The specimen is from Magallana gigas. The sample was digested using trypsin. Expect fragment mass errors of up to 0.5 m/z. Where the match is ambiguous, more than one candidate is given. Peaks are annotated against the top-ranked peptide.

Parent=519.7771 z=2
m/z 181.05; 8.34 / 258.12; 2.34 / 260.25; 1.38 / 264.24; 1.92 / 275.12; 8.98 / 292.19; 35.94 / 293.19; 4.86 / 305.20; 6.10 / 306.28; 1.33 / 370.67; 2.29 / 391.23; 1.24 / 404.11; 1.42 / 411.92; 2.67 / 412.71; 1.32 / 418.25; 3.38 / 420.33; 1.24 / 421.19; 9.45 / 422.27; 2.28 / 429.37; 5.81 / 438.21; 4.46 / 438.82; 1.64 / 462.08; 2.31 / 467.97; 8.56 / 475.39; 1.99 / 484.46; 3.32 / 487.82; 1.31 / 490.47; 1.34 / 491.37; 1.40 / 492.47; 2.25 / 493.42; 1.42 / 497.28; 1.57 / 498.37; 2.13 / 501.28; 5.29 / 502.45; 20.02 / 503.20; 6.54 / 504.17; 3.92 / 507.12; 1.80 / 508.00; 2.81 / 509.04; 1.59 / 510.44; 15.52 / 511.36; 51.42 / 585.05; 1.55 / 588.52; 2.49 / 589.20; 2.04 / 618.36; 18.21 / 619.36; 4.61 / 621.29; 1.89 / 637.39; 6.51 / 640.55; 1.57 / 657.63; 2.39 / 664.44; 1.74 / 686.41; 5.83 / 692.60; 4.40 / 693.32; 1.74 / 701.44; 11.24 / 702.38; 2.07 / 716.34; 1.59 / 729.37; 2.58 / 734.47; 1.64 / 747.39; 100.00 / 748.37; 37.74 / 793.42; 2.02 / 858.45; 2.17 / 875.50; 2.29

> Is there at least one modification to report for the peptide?
No modification to report.

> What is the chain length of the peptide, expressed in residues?
Its length is 9 residues.

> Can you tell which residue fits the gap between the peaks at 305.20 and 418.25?
Difference 113.05, in line with leucine or isoleucine (L/I) (residue mass 113.08).

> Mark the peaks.
305.20 [y3 +GTK], 418.25 [y4 +I], 618.36 [y6 +VT], 747.39 [y7 +E], 438.21 [y8²⁺ +Q], 292.19 [b2 +YQ], 421.19 [b3 +E], 501.28 [y5-H2O], 729.37 [y7-H2O], 858.45 [y8-NH3], 275.12 [b2-NH3], 503.20 [b4-NH3], 510.44 [parent-H2O²⁺], 422.27 [b3 isotope], 619.36 [y6 isotope], 748.37 [y7 isotope]

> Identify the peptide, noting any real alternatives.
YQEVTIGTK
Estimated confidence: secure, 99%

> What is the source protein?
Copper transport protein (A0A8W8LHJ7), residues 127 to 135; number of other genes with the same peptide: 4.

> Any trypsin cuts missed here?
Missed sites: 0.